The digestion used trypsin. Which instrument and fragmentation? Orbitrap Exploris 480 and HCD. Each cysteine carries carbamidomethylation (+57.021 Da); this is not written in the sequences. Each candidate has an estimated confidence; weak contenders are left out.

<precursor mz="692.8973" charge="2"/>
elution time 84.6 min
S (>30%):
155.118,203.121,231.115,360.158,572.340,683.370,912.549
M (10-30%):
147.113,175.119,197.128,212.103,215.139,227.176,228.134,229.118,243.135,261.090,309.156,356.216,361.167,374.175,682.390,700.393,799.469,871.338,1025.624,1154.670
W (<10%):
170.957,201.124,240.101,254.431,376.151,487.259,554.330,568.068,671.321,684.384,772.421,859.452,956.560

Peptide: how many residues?
The peptide has 13 residues.

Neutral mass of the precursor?
First m/z − 1.00728, then × 2: 1383.780 Da.

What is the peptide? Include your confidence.
VMEILVQPGATVK, probability 99%

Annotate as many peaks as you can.
147.113 y(1) +K
572.340 y(6)
700.393 y(7) +Q
799.469 y(8) +V
912.549 y(9) +L
1025.624 y(10) +I
1154.670 y(11) +E
231.115 b(2) +VM
360.158 b(3) +E
554.330 y(6)-18
682.390 y(7)-18
683.370 y(7)-17
203.121 a(2)
684.384 p-17^2
201.124 TV internal
215.139 EI-28 internal
227.176 IL internal
228.134 VQ internal
243.135 EI internal
261.090 ME internal
356.216 EIL internal
374.175 MEI internal
487.259 MEIL internal

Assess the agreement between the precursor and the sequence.
The m/z should be 692.8971 in theory, so the error is +0.3 ppm.

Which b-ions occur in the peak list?
b2 and b3.

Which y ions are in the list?
y1, y6, y7, y8, y9, y10 and y11.